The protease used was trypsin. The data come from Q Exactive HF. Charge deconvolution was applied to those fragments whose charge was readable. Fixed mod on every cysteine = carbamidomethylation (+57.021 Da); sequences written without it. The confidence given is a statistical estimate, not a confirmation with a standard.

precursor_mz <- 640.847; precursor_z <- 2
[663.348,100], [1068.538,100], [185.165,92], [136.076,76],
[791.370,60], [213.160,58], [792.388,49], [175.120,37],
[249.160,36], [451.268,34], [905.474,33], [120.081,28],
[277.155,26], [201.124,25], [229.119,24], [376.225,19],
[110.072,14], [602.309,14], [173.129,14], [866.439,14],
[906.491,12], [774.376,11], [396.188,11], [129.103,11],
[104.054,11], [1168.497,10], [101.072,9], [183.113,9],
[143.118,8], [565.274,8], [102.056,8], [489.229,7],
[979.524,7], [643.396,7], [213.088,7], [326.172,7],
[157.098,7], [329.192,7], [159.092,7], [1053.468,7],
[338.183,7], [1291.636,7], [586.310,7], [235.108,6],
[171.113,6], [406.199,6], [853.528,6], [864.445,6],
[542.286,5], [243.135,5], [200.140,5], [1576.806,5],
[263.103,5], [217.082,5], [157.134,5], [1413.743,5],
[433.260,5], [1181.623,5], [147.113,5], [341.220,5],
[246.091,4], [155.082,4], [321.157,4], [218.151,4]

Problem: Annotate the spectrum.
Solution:
immonium E: 102.056
immonium Y: 136.076
y1: 175.120
a2: 185.165
int DI-CO: 201.124
int PD: 213.088
b2: 213.160
int DI: 229.119
int LE: 243.135
int IY-CO: 249.160
int IY: 277.155
y2-NH3: 321.157
int PDI: 326.172
y2: 338.183
b3: 376.225
int YLE: 406.199
y3-H2O: 433.260
y3: 451.268
y5: 663.348
y6-H2O: 774.376
y6: 792.388
y7: 905.474
y8: 1068.538
y9: 1181.623

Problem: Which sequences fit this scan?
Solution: VIYLEPDIYR
Conf.: high, 99%
Also possible: none

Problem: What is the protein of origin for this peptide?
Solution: Ferrous iron efflux protein F (SRIMR7_25110, A0ABY3Z586), residues 293 to 302.